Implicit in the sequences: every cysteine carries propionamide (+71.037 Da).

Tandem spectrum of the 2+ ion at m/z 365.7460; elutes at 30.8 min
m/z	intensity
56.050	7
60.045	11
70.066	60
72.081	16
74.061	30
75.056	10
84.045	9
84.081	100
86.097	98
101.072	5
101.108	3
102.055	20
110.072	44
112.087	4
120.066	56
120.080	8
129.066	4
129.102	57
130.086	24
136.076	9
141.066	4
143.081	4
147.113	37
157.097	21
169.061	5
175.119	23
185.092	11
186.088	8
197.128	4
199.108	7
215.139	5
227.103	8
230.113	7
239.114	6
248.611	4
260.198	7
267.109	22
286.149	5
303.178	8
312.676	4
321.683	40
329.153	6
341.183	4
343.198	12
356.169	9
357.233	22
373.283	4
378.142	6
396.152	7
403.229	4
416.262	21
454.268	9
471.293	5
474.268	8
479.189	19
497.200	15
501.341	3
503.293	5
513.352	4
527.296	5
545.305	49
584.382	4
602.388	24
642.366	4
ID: KTAIGIK
Certainty: moderate, 80%
Precursor neutral mass: 729.477 Da
Explained peaks:
| m/z | ion |
|---|---|
| 74.061 | immonium T |
| 84.081 | immonium K-NH3 |
| 86.097 | immonium L/I |
| 101.108 | a1 |
| 129.102 | y1-H2O |
| 130.086 | y1-NH3 |
| 147.113 | y1 |
| 260.198 | y2 |
| 343.198 | int. TAIG |
| 357.233 | prec-NH3++ |
| 454.268 | b5-NH3 |
| 471.293 | b5 |
| 501.341 | y5 |
| 584.382 | b6 |
| 602.388 | y6 |

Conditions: The sample derives from Homo sapiens. Recorded for this sample: material: anti-Flag immunoprecipitate from whole-cell lysate; extract: Flag affinity pull-down, SDS-PAGE gel bands. Peptides were produced with trypsin as the protease. Spectra were recorded on Q Exactive HF using HCD fragmentation.